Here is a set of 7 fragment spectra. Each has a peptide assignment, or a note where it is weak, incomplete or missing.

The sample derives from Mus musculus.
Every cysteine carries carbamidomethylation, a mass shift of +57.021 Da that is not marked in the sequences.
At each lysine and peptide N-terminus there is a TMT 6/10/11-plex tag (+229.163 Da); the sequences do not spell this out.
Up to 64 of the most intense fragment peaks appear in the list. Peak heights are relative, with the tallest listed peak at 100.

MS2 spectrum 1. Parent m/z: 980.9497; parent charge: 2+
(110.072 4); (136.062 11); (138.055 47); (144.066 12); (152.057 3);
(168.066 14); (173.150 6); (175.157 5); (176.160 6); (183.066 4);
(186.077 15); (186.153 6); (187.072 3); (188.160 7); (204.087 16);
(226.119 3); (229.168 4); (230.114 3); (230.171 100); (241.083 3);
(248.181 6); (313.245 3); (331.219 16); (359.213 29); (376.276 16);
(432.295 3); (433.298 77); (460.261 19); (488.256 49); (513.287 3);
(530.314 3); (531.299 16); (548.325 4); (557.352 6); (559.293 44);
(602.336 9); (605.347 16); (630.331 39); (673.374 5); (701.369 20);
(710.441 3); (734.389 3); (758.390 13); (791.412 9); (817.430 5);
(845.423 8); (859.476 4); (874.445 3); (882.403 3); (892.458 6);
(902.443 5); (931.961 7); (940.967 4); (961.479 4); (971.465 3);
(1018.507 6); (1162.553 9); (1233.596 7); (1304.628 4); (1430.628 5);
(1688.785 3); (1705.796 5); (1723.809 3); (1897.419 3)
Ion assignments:
y1 +K	376.276
y2 +G	433.298
y3 +D	548.325
y4 +G	605.347
y5 +E	734.389
y6 +G	791.412
y7 +T	892.458
b1 +E	359.213
b2 +E	488.256
b3 +A	559.293
b4 +A	630.331
b5 +A	701.369
b6 +G	758.390
b7 +S	845.423
b8 +G	902.443
y3-H2O	530.314
y7-H2O	874.445
y8-H3PO4	961.479
y9-H3PO4	1018.507
y11-H3PO4	1162.553
y12-H3PO4	1233.596
y13-H3PO4	1304.628
b9-H3PO4	971.465
b14-H3PO4	1430.628
a1	331.219
a2	460.261
a3	531.299
a4	602.336
a5	673.374
a7	817.430
prec-H3PO4 2+	931.961
internal GE	187.072
tag ion	230.171
Possible sequences: {"EEAAAGSGS[+79.9663]TGEGDGK": 0.95, "EEAAAGSGST[+79.9663]GEGDGK": 0.05}
Error: +1.0 ppm; Intensity explained: 72%; Cleavages seen: 15 of 15

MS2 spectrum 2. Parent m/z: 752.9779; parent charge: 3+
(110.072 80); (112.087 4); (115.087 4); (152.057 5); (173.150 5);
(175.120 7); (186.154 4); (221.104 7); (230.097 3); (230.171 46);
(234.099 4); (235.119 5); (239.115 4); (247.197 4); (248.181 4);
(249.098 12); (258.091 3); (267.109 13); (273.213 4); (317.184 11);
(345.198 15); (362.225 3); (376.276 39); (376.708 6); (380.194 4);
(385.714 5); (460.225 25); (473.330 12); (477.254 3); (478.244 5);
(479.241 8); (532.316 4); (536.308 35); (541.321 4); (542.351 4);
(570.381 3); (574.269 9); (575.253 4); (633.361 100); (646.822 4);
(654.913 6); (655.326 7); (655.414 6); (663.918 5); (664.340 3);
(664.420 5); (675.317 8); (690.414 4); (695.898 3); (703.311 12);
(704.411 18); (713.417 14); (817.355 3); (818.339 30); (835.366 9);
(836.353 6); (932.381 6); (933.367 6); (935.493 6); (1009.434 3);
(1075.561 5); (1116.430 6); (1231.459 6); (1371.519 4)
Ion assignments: none
Possible sequences: no confident match

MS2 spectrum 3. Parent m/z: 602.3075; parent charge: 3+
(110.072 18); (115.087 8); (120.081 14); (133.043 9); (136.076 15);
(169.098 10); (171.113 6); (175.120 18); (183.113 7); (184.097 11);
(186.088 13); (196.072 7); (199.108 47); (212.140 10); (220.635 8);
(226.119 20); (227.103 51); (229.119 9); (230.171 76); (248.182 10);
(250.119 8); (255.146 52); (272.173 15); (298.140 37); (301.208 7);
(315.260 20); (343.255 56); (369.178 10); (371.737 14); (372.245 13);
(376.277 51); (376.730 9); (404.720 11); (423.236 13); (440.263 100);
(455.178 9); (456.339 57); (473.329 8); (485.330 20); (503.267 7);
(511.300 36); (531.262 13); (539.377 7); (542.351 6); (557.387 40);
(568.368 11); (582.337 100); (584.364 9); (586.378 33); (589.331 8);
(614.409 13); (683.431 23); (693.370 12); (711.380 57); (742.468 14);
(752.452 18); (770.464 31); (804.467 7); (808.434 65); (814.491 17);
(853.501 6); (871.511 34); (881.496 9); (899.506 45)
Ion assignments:
y1 +R	175.120
y2 +P	272.173
y4 +PA	440.263
y4 2+	220.635
y5 +A	511.300
y6 +A	582.337
y7 +E	711.380
y8 +P	808.434
y8 2+	404.720
b1 +I	343.255
b2 +L	456.339
b3 +T	557.387
b4 +G	614.409
y2-NH3	255.146
y4-NH3	423.236
y7-H2O	693.370
b3-H2O	539.377
b5-H3PO4	683.431
b6-H3PO4	770.464
b7-H3PO4	899.506
a1	315.260
internal AP	169.098
internal EP-CO	199.108
internal EP	227.103
internal PEA	298.140
internal PEAA	369.178
tag ion	230.171
Possible sequences: {"ILTGS[+79.9663]SEPEAAPAPR": 0.65, "ILTGSS[+79.9663]EPEAAPAPR": 0.30}

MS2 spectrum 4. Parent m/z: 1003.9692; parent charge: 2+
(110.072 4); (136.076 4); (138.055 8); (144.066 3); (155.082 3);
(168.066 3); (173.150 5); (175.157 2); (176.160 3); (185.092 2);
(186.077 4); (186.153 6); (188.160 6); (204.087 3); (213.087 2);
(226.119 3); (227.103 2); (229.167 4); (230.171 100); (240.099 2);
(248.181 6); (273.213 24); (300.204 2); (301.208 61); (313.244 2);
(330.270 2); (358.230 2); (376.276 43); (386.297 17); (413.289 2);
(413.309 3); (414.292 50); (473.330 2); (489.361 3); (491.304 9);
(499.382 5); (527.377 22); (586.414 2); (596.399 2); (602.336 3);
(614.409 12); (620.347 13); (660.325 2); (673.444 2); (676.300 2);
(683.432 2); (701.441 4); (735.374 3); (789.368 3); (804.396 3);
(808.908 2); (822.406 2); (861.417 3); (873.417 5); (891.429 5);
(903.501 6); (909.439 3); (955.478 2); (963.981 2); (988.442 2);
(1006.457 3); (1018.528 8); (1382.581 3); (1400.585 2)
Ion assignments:
y1 +K	376.276
y2 +D	491.304
y3 +E	620.347
y4 +D	735.374
y5 +S	822.406
b1 +A	301.208
b2 +I	414.292
b3 +I	527.377
b4 +S	614.409
b5 +S	701.441
b7 +SD	903.501
b8 +D	1018.528
y3-H2O	602.336
y5-H2O	804.396
y6-H3PO4	891.429
y7-H3PO4	1006.457
y11-H3PO4	1382.581
b4-H2O	596.399
b5-H2O	683.432
a1	273.213
a2	386.297
a3	499.382
a4	586.414
a5	673.444
tag ion	230.171
Possible sequences: {"AIISSSDDS[+79.9663]SDEDK": 0.85, "AIISSSDDSS[+79.9663]DEDK": 0.10}
Error: +5.2 ppm; Intensity explained: 77%; Cleavages seen: 12 of 13

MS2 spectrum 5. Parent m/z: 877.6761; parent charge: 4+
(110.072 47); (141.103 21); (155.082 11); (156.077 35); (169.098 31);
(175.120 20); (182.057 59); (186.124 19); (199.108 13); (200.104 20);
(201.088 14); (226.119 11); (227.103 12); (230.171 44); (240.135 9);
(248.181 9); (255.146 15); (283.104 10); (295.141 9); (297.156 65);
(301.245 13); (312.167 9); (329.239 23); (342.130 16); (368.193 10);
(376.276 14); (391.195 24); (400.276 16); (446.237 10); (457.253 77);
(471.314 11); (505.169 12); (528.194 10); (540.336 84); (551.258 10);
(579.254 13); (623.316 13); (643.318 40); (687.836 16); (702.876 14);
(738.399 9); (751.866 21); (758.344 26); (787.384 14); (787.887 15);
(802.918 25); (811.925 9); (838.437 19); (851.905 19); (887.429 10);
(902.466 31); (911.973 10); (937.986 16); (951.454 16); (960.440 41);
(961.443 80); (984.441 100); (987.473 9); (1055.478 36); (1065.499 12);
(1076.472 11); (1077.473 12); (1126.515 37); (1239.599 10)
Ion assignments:
y1 +R	175.120
y5	457.253
y7 +AD	643.318
y8 +D	758.344
y10 +PE	984.441
y11 +A	1055.478
y12 +A	1126.515
y13 +L	1239.599
b1 +V	329.239
b2 +A	400.276
b3 +A	471.314
b6 2+ +S[+79.9663]PR	446.237
b10 2+	623.316
b11 2+ +E	687.836
b12 2+ +Q	751.866
b13 2+ +A	787.384
b14 2+ +E	851.905
b15 2+ +A	887.429
b16 2+ +Q	951.454
y2-NH3	255.146
y3-NH3	312.167
b4-H3PO4	540.336
b12-H3PO4 2+	702.876
b13-H3PO4 2+	738.399
b14-H3PO4 2+	802.918
b15-H3PO4 2+	838.437
b16-H3PO4 2+	902.466
b17-H3PO4 2+	937.986
a1	301.245
internal AP-CO	141.103
internal PG	155.082
internal AP	169.098
internal PE-CO	199.108
internal QA	200.104
internal AE	201.088
internal PGA	226.119
internal PE	227.103
internal APA	240.135
internal QAP	297.156
internal PED	342.130
internal AQAP	368.193
internal PEDAD	528.194
tag ion	230.171
b13 2+ M+1	787.887
Possible sequences: {"VAAS[+79.9663]PRPGAEEQAEAQAPAQLAAPEDADAGGPR": 0.99}
Error: +3.5 ppm; Intensity explained: 70%; Cleavages seen: 19 of 32

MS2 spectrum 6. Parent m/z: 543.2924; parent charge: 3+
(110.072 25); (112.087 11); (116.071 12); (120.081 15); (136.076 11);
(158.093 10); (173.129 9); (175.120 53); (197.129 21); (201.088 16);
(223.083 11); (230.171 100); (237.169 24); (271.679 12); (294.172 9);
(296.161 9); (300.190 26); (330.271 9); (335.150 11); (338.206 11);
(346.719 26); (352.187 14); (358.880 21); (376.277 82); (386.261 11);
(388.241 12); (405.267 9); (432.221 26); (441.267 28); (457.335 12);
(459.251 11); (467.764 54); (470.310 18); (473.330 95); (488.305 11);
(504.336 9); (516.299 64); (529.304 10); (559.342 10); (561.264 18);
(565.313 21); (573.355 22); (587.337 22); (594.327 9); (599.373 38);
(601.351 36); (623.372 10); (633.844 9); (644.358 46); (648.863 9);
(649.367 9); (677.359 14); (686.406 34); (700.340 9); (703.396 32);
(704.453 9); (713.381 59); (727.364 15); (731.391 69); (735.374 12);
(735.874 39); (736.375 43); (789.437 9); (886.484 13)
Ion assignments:
y1 +K	376.277
y2 +P	473.330
y2 2+	237.169
b2 +TG	388.241
b3 +Q	516.299
b4 +A	587.337
b5 +G	644.358
b6 +S	731.391
y3-H3PO4 2+	271.679
y4-H3PO4	599.373
y4-H3PO4 2+	300.190
y5-H3PO4	686.406
b6-H2O	713.381
a3	488.305
a4	559.342
a6	703.396
tag ion	230.171
Possible sequences: {"TGQAGSLSGS[+79.9663]PK": 0.90}
Error: +10.4 ppm; Intensity explained: 48%; Cleavages seen: 7 of 11

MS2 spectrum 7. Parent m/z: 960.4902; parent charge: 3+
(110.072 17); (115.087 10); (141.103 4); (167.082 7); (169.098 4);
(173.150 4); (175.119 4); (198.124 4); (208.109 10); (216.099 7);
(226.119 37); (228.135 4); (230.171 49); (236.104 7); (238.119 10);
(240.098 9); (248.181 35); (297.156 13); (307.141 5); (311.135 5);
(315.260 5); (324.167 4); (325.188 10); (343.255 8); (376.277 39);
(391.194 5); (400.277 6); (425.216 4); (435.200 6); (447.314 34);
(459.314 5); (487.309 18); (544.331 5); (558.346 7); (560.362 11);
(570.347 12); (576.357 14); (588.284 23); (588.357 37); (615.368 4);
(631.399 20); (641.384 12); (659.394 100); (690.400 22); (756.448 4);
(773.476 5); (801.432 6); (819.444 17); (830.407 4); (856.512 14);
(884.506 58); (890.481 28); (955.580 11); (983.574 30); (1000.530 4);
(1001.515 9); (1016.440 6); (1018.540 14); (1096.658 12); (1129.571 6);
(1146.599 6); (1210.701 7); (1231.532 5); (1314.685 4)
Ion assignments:
y1 +K	376.277
y2 +A	447.314
y3 +E	576.357
y4 +N	690.400
y5 +E	819.444
y6 +A	890.481
y7 +Q	1018.540
y8 +Q	1146.599
y10 +PA	1314.685
b1 +L	343.255
b2 +G	400.277
b3 +S	487.309
b4 +T	588.357
b5 +A	659.394
b6 +P	756.448
b7 +Q	884.506
b8 +V	983.574
b9 +L	1096.658
b10 +N	1210.701
y3-H2O	558.346
y5-H2O	801.432
y7-H2O	1000.530
y7-NH3	1001.515
y8-NH3	1129.571
b4-H2O	570.347
b5-H2O	641.384
a1	315.260
a3	459.314
a4	560.362
a5	631.399
a7	856.512
a8	955.580
internal AP-CO	141.103
internal AP	169.098
internal PQ-CO	198.124
internal NT	216.099
internal PQ	226.119
internal QV	228.135
internal APQ	297.156
internal PQV	325.188
internal PAQQ	425.216
tag ion	230.171
Possible sequences: {"LGSTAPQVLNTSS[+79.9663]PAQQAENEAK": 0.75, "LGSTAPQVLNTS[+79.9663]SPAQQAENEAK": 0.15, "LGSTAPQVLNT[+79.9663]SSPAQQAENEAK": 0.10}